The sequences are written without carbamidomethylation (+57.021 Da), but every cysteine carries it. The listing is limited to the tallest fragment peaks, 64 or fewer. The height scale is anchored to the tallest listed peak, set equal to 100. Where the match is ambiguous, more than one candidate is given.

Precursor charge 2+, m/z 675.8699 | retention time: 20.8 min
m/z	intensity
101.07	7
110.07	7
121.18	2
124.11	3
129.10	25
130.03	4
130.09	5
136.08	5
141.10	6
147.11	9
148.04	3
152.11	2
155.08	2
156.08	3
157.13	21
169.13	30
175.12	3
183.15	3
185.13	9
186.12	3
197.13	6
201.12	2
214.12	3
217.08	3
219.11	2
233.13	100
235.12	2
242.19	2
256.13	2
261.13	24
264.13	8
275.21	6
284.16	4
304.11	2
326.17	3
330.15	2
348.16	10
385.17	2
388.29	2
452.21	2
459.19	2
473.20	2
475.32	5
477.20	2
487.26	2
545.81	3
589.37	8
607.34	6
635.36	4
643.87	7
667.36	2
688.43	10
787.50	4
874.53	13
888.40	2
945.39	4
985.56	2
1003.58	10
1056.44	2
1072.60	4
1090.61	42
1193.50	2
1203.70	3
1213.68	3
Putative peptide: M[Oxidation]ISESVVNSLKK
Assignment confidence: confident, 99%
Explained intensity: 68% | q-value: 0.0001 | Source protein: Aminotransferase (Cthe_0580, A3DCY7) | Neutral mass: 1349.725 Da | Residues whose order the peaks leave open: none
Peak labels:
101.07	7	?
110.07	7	?
121.18	2	?
124.11	3	?
129.10	25	y1-H2O
130.03	4	?
130.09	5	y1-NH3
136.08	5	?
141.10	6	?
147.11	9	y1
148.04	3	?
152.11	2	?
155.08	2	?
156.08	3	?
157.13	21	?
169.13	30	?
175.12	3	?
183.15	3	?
185.13	9	?
186.12	3	int. VN-CO
197.13	6	b2-CH4SO
201.12	2	int. IS
214.12	3	int. VN
217.08	3	int. SE
219.11	2	?
233.13	100	a2
235.12	2	?
242.19	2	int. LK
256.13	2	?
261.13	24	b2
264.13	8	?
275.21	6	y2
284.16	4	b3-CH4SO
304.11	2	int. SES
326.17	3	?
330.15	2	b3-H2O
348.16	10	b3
385.17	2	?
388.29	2	y3
452.21	2	?
459.19	2	b4-H2O
473.20	2	?
475.32	5	y4
477.20	2	b4
487.26	2	?
545.81	3	y10++
589.37	8	y5
607.34	6	?
635.36	4	?
643.87	7	parent-CH4SO++
667.36	2	parent-NH3++
688.43	10	y6
787.50	4	y7
874.53	13	y8
888.40	2	?
945.39	4	?
985.56	2	y9-H2O
1003.58	10	y9
1056.44	2	?
1072.60	4	y10-H2O
1090.61	42	y10
1193.50	2	?
1203.70	3	y11
1213.68	3	?

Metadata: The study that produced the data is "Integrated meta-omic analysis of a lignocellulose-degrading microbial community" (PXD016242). Conditions of this sample: organism: SEM1b microbial consortium (Ruminiclostridium thermocellum, Coprothermobacter proteolyticus, Methanothermobacter thermautotrophicus and others); material: cells from culture; medium: spruce cellulose medium; time: 23 h. The sample was digested using trypsin. The mass spectrometer used was Q Exactive, with HCD as the fragmentation method.